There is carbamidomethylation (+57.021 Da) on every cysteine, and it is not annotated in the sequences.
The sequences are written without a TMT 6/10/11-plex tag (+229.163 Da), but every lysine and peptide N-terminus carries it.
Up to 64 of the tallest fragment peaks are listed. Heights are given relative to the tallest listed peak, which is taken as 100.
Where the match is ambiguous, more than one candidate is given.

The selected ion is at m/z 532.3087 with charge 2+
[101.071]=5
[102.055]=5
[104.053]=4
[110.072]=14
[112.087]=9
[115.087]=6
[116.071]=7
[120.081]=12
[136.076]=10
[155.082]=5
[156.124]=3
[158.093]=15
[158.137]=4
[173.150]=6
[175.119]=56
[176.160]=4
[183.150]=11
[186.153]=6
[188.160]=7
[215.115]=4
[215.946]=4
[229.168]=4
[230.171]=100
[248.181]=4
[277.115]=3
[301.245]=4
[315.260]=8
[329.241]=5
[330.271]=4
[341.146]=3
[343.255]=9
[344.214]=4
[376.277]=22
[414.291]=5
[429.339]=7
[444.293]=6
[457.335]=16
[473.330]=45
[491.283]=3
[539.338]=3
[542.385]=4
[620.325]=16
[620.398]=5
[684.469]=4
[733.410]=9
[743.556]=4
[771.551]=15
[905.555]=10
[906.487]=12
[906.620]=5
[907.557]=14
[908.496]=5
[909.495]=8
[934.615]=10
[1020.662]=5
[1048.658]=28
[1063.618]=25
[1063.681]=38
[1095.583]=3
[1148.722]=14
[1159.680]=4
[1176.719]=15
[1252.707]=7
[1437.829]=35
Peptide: NFELVGR 95%
Modified residues: only the fixed ones
Theoretical neutral mass: 1062.6025 Da
Precursor mass error: +0.3 ppm
Matched intensity: 36%
Backbone bonds with an ion: 5 of 6
Protein match: Zinc finger protein 462 (ZNF462, Q96JM2)
Organism: Homo sapiens
Residues whose order the peaks leave open: V5-G6
Labelled peaks:
- 102.055: E immonium
- 112.087: R-NH3 immonium
- 120.081: F immonium
- 158.093: y1-NH3
- 175.119: y1
- 215.115: y2-NH3
- 230.171: cleaved tag
- 344.214: b1
- 444.293: y4
- 491.283: b2
- 620.325: b3
- 733.410: b4
- 1063.618: prec

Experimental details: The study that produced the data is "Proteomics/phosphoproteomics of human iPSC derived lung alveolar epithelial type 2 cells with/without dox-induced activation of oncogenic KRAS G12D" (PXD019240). This one is from Homo sapiens. Sample conditions: strain: iPSC line with NKX2-1 GFP and SFTPC tdTomato reporters; material: iPSC-derived alveolar epithelial type 2 cells; genotype: doxycycline-inducible KRAS G12D in AAVS1; extract: whole proteome; tmt mix: doxycycline vs vehicle. Digestion protease: trypsin. Spectra from Q Exactive HF-X. Processing: isotope clusters collapsed and converted to charge 1; other peaks left as measured.